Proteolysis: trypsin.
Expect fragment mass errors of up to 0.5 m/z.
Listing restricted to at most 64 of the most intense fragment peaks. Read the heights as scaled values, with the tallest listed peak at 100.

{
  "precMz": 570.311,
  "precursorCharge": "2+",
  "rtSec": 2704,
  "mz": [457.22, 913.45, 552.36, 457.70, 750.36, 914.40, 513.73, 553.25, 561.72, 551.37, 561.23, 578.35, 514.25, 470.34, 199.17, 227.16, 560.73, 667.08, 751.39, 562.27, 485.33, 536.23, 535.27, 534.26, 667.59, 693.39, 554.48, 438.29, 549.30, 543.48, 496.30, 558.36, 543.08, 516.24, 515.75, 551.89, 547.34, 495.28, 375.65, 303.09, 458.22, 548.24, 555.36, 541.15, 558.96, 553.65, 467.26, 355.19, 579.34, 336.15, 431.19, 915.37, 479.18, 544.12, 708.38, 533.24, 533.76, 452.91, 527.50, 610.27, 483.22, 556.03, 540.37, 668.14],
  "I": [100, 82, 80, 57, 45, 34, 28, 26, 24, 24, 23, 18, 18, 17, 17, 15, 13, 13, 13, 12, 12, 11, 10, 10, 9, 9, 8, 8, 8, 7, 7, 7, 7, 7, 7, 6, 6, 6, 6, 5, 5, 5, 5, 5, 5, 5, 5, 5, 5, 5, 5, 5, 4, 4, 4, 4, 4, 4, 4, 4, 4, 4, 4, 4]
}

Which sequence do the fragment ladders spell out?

Precursor neutral mass is 1138.607 Da (m/z 570.311, charge state 2+).

Here is the y series, read from the C-terminus and starting from water plus a proton (19.018):
y2 303.09: +284.07 = a gap that could be F + H, or H + M(+15.99), or K/Q + R
y3 431.19: +128.10 = K/Q
y4 578.35: +147.16 = F
y5 693.39: +115.04 = D
y6 750.36: +56.97 = G
y7 913.45: +163.09 = Y
From the last y ion up to MH+: 226.16 = a gap that could be E + P, or L/I + L/I

Sequence with mass gaps: [226.16 Da]YGDF(K/Q)[284.07 Da].

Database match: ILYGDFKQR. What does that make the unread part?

IL accounts for the 226.16 gap (calc. 226.168).
QR accounts for the 284.07 gap (calc. 284.160).
The whole peptide comes to 1138.613 Da, against 1138.607 measured.

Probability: 99%
Identified fragments: 199.17 [a2], 227.16 [b2], 303.09 [y2], 375.65 [y6^2+], 431.19 [y3], 457.22 [y7^2+], 513.73 [y8^2+], 534.26 [a5], 578.35 [y4], 579.34 [y4 isotope], 693.39 [y5], 750.36 [y6], 751.39 [y6 isotope], 913.45 [y7], 914.40 [y7 isotope]